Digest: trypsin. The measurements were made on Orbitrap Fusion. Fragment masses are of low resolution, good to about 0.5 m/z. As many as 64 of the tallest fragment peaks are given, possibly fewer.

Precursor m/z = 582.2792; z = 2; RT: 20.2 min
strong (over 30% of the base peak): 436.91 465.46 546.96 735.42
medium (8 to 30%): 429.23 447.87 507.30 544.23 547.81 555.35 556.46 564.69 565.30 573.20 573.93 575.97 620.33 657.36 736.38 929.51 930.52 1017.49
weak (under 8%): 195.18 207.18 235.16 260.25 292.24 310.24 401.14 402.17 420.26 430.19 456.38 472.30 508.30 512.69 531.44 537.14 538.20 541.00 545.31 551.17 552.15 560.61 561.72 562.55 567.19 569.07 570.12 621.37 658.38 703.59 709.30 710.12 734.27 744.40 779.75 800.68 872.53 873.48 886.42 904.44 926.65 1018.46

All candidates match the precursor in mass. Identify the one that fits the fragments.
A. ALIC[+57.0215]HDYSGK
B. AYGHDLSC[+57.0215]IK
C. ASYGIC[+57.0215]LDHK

Answer: B
Looking at matched b and y ions, we get 6 for A, 19 for B and 3 for C.

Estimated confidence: 99%
What each peak is: 260.25 [y2], 420.26 [y3], 507.30 [y4], 620.33 [y5], 735.42 [y6], 872.53 [y7], 436.91 [y7++], 929.51 [y8], 465.46 [y8++], 546.96 [y9++], 235.16 [b2], 292.24 [b3], 429.23 [b4], 544.23 [b5], 657.36 [b6], 744.40 [b7], 904.44 [b8], 1017.49 [b9], 886.42 [b8-H2O], 207.18 [a2], 401.14 [a4], 573.20 [precursor-H2O++], 430.19 [b4 13C], 508.30 [y4 13C], 545.31 [b5 13C], 621.37 [y5 13C], 658.38 [b6 13C], 736.38 [y6 13C], 873.48 [y7 13C], 930.52 [y8 13C], 1018.46 [b9 13C]